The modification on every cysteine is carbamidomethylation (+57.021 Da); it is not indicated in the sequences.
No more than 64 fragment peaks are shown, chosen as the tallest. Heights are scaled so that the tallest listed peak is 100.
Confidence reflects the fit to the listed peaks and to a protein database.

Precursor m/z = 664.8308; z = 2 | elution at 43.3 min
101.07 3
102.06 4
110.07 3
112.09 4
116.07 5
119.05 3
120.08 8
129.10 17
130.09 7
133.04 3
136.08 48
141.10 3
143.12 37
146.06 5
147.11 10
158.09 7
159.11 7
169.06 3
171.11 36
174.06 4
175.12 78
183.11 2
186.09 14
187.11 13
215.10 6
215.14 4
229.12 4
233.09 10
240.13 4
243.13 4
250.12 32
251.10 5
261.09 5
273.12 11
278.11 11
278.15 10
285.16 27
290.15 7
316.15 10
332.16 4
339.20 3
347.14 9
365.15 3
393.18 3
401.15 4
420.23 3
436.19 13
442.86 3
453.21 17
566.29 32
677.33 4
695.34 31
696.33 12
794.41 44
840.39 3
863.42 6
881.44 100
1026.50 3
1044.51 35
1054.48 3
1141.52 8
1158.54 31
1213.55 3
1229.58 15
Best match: VANYSVEIYDR
Est. probability: 0.99
Mods: none
Elemental formula: C59H89N15O20
Calculated monoisotopic mass: 1327.6408 Da
Precursor error: +4.7 ppm
Bond coverage: 10 of 10
Stretches of unproven order: none
Identified fragments: 102.06 = immonium E; 112.09 = immonium R-NH3; 136.08 = immonium Y; 143.12 = a2; 158.09 = y1-NH3; 159.11 = int SV-CO; 171.11 = b2; 175.12 = y1; 186.09 = int AN; 187.11 = int SV; 215.14 = int EI-CO; 229.12 = int VE; 233.09 = int YS-H2O; 243.13 = int EI; 250.12 = int NY-CO; 251.10 = int YS; 273.12 = y2-NH3; 278.11 = int NY; 285.16 = b3; 290.15 = y2; 316.15 = int SVE; 347.14 = int NYS-H2O; 365.15 = int NYS; 436.19 = y3-NH3; 453.21 = y3; 566.29 = y4; 677.33 = y5-H2O; 695.34 = y5; 794.41 = y6; 881.44 = y7; 1026.50 = y8-H2O; 1044.51 = y8; 1141.52 = y9-NH3; 1158.54 = y9; 1229.58 = y10

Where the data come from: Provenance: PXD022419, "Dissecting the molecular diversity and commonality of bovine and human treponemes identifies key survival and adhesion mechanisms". Recorded for this sample: material: cell pellet. For digestion, trypsin was used. MS/MS acquired on Q Exactive.